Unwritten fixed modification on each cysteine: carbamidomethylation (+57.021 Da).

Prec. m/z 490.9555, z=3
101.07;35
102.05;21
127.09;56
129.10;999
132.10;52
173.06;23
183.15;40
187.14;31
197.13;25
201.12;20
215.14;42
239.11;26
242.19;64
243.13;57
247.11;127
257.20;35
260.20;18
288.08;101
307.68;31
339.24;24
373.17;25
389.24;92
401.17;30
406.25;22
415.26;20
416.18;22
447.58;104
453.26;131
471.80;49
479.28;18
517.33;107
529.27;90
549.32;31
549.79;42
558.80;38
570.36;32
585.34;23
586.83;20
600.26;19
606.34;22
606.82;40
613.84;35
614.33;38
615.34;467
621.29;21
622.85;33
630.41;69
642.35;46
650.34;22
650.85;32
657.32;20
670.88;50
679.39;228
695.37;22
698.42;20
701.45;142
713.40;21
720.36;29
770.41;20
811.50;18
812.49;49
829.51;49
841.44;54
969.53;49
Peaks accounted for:
* 132.10 = y(1) +L
* 389.24 = y(3) +KE
* 517.33 = y(4) +K
* 630.41 = y(5) +I
* 701.45 = y(6) +A
* 829.51 = y(7) +Q
* 415.26 = y(7)^2+
* 471.80 = y(8)^2+ +L
* 586.83 = y(10)^2+ +DD
* 615.34 = y(11)^2+ +G
* 679.39 = y(12)^2+ +K
* 453.26 = y(12)^3+
* 242.19 = b(2) +LK
* 529.27 = b(5) +GDD
* 642.35 = b(6) +L
* 770.41 = b(7) +Q
* 841.44 = b(8) +A
* 243.13 = y(2)-H2O
* 811.50 = y(7)-H2O
* 812.49 = y(7)-NH3
* 406.25 = y(7)-H2O^2+
* 606.34 = y(11)-H2O^2+
* 606.82 = y(11)-NH3^2+
* 670.88 = y(12)-NH3^2+
* 173.06 = int GD
* 257.20 = int KK
* 288.08 = int GDD
* 401.17 = int GDDL
* 416.18 = int KGDD
* 101.07 = imm(Q)
* 102.05 = imm(E)
Leading candidate: LKGDDLQAIKKEL, 99%
Elemental formula: C65H115N17O21; Monoisotopic mass: 1469.8453 Da; Precursor mass error: -0.5 ppm; Share of listed intensity explained: 51%; Backbone bonds with an ion: 10 of 12; Order taken from the database: K11-E12

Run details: The analysed material came from Homo sapiens. The technique used to fragment the peptides was HCD.